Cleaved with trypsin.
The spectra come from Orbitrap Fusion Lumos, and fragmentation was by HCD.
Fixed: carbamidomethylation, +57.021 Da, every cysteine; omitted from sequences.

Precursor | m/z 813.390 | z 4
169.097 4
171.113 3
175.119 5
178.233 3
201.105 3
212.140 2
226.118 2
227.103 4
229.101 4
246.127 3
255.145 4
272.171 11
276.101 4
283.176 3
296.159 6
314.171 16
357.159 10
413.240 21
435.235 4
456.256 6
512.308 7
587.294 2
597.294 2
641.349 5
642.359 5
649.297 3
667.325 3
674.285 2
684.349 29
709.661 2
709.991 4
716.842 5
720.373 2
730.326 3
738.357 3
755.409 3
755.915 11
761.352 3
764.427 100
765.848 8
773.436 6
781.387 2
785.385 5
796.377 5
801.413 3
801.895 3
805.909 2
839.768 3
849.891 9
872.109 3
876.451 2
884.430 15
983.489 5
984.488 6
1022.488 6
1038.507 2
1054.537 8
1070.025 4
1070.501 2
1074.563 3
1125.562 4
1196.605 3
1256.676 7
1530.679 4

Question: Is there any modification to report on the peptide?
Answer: Yep: phosphorylation on T10.

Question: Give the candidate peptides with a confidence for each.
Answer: LGAEEERPGT[Phospho]PELAPAPMQAAAVAEPMPSPR
Estimated confidence: firm, 99%

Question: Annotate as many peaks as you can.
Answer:
  175.119 y1
  272.171 y2
  456.256 y4
  587.294 y5
  684.349 y6
  884.430 y8
  983.489 y9
  1054.537 y10
  1125.562 y11
  1196.605 y12
  171.113 b2
  785.385 b7
  730.326 b13²⁺
  1530.679 b14
  765.848 b14²⁺
  849.891 b16²⁺
  255.145 y2-NH3
  667.325 y6-NH3
  1022.488 b10-H3PO4
  296.159 internal ELA-H2O
  314.171 internal ELA
  357.159 internal PMQ
  984.488 y9 13C